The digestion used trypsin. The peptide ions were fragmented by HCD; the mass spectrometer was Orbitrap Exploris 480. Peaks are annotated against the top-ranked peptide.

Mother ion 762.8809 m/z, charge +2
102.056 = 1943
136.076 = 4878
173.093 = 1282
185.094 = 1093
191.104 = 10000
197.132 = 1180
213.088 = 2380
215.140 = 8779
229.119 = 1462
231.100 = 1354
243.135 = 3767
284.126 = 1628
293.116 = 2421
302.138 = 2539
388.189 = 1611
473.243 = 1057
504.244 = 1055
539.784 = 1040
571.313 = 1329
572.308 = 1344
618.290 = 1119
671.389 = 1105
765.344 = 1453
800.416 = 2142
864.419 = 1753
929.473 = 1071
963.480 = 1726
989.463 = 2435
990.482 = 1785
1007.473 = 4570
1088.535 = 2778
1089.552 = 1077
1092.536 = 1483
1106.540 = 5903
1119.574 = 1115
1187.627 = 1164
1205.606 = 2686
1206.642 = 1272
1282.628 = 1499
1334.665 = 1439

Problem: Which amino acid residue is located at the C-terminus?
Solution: Alanine, A.

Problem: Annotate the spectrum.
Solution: 191.104: y2 +TA, 1119.574: y10, 1282.628: y11 +Y, 243.135: b2 +EI, 1007.473: b8, 504.244: b8++, 1106.540: b9 +V, 1205.606: b10 +V, 1334.665: b11 +E, 173.093: y2-H2O, 302.138: y3-H2O, 388.189: b3-H2O, 618.290: b5-H2O, 989.463: b8-H2O, 1088.535: b9-H2O, 102.056: a1, 215.140: a2, 213.088: int. ET-H2O, 229.119: int. VE, 231.100: int. ET, 293.116: int. YE, 136.076: Imm-Y

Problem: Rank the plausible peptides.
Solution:
#1 EIYETQKDVVETA, probability 99%

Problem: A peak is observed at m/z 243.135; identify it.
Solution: The ion observed at m/z 243.135 is b2. It represents the first 2 residues (EI), charge 1+.